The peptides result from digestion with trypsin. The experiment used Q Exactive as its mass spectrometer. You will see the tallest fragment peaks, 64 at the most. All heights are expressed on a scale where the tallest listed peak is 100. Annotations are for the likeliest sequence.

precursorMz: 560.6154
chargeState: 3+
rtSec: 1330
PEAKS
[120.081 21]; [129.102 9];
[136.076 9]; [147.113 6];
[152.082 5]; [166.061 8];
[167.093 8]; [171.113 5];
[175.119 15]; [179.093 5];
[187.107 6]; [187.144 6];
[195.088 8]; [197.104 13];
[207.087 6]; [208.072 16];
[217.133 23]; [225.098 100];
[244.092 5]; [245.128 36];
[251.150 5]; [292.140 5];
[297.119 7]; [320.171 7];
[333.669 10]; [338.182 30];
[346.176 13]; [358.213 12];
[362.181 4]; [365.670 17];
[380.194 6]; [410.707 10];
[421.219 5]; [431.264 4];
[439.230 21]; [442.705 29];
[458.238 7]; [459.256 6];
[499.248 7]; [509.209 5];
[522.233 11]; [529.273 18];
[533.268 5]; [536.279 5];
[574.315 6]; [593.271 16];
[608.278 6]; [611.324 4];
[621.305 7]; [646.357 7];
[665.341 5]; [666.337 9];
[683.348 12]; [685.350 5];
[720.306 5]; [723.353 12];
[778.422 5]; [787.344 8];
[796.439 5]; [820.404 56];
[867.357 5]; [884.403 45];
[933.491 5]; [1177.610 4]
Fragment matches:
175.119,y1
522.233,y4
593.271,y5
365.670,y6++
787.344,y7
884.403,y8
442.705,y8++
499.248,y9++
621.305,y11++
225.098,b2
338.182,b3
439.230,b4
536.279,b5
683.348,b6
796.439,b7
458.238,y4-CH4SO
529.273,y5-CH4SO
333.669,y6-CH4SO++
723.353,y7-CH4SO
820.404,y8-CH4SO
410.707,y8-CH4SO++
933.491,y9-CH4SO
1177.610,y11-CH4SO
207.087,b2-H2O
320.171,b3-H2O
421.219,b4-H2O
665.341,b6-H2O
778.422,b7-H2O
197.104,a2
167.093,int GH-CO
195.088,int GH
217.133,int PF-CO
245.128,int PF
251.150,int HL
292.140,int PGH
346.176,int TPF
358.213,int PFL
459.256,int LTPF
120.081,Imm-F
Suggested sequence: SHLTPFLPGHAAM[Oxidation]ER, 99%
PTMs: oxidation on M13; Molecular formula: C74H114N22O21S; Theoretical neutral mass: 1678.8250 Da; Mass error: -0.4 ppm; Matched intensity: 80%; Backbone bonds with an ion: 11 of 14; Measured neutral mass: 1678.824 Da; Stretches of unproven order: S1-H2, A12-E14